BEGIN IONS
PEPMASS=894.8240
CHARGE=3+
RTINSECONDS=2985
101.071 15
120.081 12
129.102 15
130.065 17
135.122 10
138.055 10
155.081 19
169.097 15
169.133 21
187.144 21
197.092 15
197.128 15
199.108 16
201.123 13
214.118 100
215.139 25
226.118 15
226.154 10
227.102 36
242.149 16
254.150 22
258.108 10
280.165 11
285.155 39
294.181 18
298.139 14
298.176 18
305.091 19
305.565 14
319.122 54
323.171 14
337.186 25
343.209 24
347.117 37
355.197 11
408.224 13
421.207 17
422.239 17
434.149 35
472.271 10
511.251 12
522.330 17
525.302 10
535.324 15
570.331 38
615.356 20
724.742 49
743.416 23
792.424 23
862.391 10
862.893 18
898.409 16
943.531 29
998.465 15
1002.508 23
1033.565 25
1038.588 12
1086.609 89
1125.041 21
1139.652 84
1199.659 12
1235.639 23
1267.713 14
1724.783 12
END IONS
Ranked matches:
* VNAPEPPQVLQELQPVTVQSGKPAR (90%)
Modifications: none
Calculated monoisotopic mass: 2681.4501 Da
Precursor error: +0.0 ppm
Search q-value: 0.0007
Protein: Titin (Ttn, A2ASS6)
Order not shown by the fragments: V1-N2, P4-E5, P6-L13, P15-V16, T17-V18, S20-K22, P23-R25
Annotation: 343.209 y3, 615.356 y6, 743.416 y7, 943.531 y9, 472.271 y9++, 1139.652 y11, 570.331 y11++, 1267.713 y12, 1086.609 y20++, 1199.659 y22++, 214.118 b2, 285.155 b3, 511.251 b5, 197.092 b2-NH3, 280.165 PVT-H2O internal, 298.139 APE internal, 298.176 PVT internal, 323.171 PPQ internal, 421.207 PEPP internal, 422.239 PPQV internal, 525.302 PVTVQ internal, 535.324 PPQVL internal, 101.071 immonium Q

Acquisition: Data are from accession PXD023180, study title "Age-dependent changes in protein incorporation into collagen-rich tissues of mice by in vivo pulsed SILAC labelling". The sample comes from Mus musculus. Conditions of this sample: treatment: pulsed SILAC heavy lysine diet. Protein cleavage by trypsin. Fragmented using HCD.